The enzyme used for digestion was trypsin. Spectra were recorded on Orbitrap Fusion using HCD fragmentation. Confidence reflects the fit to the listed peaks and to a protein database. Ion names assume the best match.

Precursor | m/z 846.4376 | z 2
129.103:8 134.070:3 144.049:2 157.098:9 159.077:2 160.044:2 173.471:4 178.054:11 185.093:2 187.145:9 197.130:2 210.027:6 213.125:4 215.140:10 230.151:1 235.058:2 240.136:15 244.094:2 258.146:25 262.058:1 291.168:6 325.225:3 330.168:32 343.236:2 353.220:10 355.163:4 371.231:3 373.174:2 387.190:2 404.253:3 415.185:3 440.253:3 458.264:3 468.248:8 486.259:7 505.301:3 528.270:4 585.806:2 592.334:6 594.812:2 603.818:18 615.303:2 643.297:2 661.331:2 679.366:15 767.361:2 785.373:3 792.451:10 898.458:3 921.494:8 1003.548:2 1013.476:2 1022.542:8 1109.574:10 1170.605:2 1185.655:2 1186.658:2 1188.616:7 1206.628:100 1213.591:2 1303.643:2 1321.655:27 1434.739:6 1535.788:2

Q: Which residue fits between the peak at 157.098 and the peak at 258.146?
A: The observed gap, 101.048, agrees with the residue mass of threonine (T), 101.048.

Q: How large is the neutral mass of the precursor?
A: 1690.861 Da, the result of (m/z minus 1.00728) times 2.

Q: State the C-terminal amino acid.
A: Lysine (K)

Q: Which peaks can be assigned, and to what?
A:
291.17 y3
404.25 y4
505.30 y5
592.33 y6
679.37 y7
792.45 y8
921.49 y9
1022.54 y10
1109.57 y11
1206.63 y12
603.82 y12++
1321.66 y13
661.33 y13++
1434.74 y14
1535.79 y15
157.10 b2
258.15 b3
371.23 b4
486.26 b5
1188.62 y12-H2O
594.81 y12-H2O++
1303.64 y13-H2O
240.14 b3-H2O
353.22 b4-H2O
468.25 b5-H2O
129.10 a2
230.15 a3
343.24 a4
458.26 a5
185.09 internal-PS
187.15 internal-TL-CO
197.13 internal-TL-H2O
215.14 internal-TL
330.17 internal-TLD
415.19 internal-PSTE
528.27 internal-PSTEI
615.30 internal-PSTEIS

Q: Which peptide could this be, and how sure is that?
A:
#1 GVTLDPSTEISSTIGSK (99%)

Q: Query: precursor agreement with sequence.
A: Calculated m/z: 846.4385; error: -1.1 ppm.

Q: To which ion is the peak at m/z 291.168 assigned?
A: The peak at m/z 291.168 is y3: the last 3 residues (GSK), charge 1+.

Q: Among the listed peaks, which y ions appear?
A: y3, y4, y5, y6, y7, y8, y9, y10, y11, y12, y13, y14 and y15.